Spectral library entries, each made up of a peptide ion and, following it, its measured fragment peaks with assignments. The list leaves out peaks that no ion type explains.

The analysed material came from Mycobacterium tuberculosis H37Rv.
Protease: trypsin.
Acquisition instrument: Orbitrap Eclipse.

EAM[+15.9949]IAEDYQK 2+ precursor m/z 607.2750
129.10=28% y1-H2O
130.09=11% y1-NH3
136.08=16% imm(Y)
147.11=18% y1
173.09=12% a2
257.16=7% y2-H2O
258.15=9% y2-NH3
316.11=9% int. AED
330.11=100% b3-H2O
348.12=15% b3
438.24=15% y3
443.19=12% b4-H2O
479.18=7% int. AEDY
553.27=21% y4
682.31=28% y5
753.34=77% y6
866.43=33% y7
1020.50=9% y9-CH4SO
Reliability: 0.99

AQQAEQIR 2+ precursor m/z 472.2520
112.09=3% imm(R-NH3)
158.09=4% y1-NH3
175.12=19% y1
183.08=28% b2-NH3
200.10=19% b2
288.20=9% y2
363.70=9% y6-H2O^2
416.26=16% y3
427.73=13% y7-H2O^2
545.31=17% y4
616.34=48% y5
726.39=13% y6-H2O
727.38=23% y6-NH3
744.40=100% y6
855.43=13% y7-NH3
Reliability: 0.99

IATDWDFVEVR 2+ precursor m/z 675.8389
120.08=51% imm(F)
157.13=47% a2
159.09=37% imm(W)
175.12=47% y1
185.13=49% b2
274.19=39% y2
403.23=24% y3
649.37=69% y5
764.39=90% y6
950.47=85% y7
1065.50=60% y8
1166.55=100% y9
1237.58=42% y10
Reliability: 0.99